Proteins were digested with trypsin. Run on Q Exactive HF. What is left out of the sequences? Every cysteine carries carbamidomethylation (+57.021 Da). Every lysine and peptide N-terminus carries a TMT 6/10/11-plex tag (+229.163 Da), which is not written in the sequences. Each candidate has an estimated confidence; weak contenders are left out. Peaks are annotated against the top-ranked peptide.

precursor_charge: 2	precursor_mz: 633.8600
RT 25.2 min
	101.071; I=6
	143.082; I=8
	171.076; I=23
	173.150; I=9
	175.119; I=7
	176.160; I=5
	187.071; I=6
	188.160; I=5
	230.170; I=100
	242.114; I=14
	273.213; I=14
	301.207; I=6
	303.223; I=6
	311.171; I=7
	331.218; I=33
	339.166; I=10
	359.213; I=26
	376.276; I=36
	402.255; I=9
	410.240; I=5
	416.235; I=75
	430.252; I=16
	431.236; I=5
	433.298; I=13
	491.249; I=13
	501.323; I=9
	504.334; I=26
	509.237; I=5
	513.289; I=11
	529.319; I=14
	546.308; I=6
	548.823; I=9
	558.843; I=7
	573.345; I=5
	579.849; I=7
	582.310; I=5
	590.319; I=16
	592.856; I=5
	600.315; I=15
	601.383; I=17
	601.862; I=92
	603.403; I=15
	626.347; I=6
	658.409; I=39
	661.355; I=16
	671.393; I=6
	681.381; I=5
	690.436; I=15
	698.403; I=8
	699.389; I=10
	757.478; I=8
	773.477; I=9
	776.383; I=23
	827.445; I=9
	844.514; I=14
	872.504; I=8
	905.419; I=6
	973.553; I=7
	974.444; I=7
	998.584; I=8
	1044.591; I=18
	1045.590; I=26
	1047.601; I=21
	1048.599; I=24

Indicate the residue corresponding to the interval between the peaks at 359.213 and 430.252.
For a gap of 71.039, the match is alanine (A), with residue mass 71.037.

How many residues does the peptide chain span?
Peptide length = 7 residues.

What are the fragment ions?
101.07: imm. Q, 230.17: tag ion, 331.22: a1, 359.21: b1, 376.28: y1, 402.26: a2, 430.25: b2, 504.33: y2, 513.29: b3-CH4SO, 601.86: p-CH4SO^2+, 603.40: y3, 690.44: y4, 699.39: b5-CH4SO, 773.48: y5-CH4SO, 827.45: b6-CH4SO, 844.51: y6-CH4SO

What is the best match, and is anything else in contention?
  EAM(ox)SVQK [0.99]
Further peaks fit a co-eluting peptide: TCVADESAANCDK [z=3] - 491.25: b2, 590.32: b3, 661.36: b4, 776.38: b5, 905.42: b6